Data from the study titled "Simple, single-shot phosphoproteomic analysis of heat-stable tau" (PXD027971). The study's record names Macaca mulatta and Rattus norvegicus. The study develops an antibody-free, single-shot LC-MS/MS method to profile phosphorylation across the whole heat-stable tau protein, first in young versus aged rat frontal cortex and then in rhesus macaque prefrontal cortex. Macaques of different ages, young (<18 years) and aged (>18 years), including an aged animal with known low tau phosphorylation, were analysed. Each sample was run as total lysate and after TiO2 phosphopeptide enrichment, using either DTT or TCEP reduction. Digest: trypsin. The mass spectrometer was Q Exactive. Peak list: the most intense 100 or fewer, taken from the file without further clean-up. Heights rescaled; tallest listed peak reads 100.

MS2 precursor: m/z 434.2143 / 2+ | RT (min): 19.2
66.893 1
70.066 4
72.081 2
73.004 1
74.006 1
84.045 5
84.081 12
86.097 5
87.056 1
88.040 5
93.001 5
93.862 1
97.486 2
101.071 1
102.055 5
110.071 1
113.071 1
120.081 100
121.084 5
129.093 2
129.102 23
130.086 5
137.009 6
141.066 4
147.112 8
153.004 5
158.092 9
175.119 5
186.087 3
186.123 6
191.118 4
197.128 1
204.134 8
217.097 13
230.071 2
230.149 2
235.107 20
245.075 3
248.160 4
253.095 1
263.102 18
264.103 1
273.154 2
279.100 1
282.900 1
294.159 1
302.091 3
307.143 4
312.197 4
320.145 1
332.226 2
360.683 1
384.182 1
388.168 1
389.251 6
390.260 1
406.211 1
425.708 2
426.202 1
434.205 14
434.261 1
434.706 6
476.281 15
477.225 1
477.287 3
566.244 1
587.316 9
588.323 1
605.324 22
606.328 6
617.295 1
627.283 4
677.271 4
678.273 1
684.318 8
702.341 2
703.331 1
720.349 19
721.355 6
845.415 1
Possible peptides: {"FDESGKGK": "very high"}
Calculated mass: 866.4134 Da; Share of listed intensity explained: 68%; Backbone bonds with an ion: 7 of 7; Measured neutral mass: 866.414 Da; Residues the ladder does not order: none
What each peak is: 120.081 is immonium F, 129.102 is y1-H2O, 605.324 is y6, 235.107 is a2, 720.349 is y7, 263.102 is b2, 476.281 is y5, 84.081 is immonium K-NH3, 587.316 is y6-H2O, 147.112 is y1, 204.134 is y2, 721.355 is y7 13C, 186.123 is y2-H2O, 389.251 is y4, 606.328 is y6 13C, 88.040 is immonium D, 121.084 is immonium F 13C, 84.045 is immonium E-H2O, 102.055 is immonium E, 130.086 is y1-NH3, 477.287 is y5 13C, 245.075 is internal DE, 702.341 is y7-H2O, 332.226 is y3, 273.154 is internal SGK, 360.683 is y7(2+), 264.103 is b2 13C, 703.331 is y7-NH3, 294.159 is y6-H2O(2+), 588.323 is y6-H2O 13C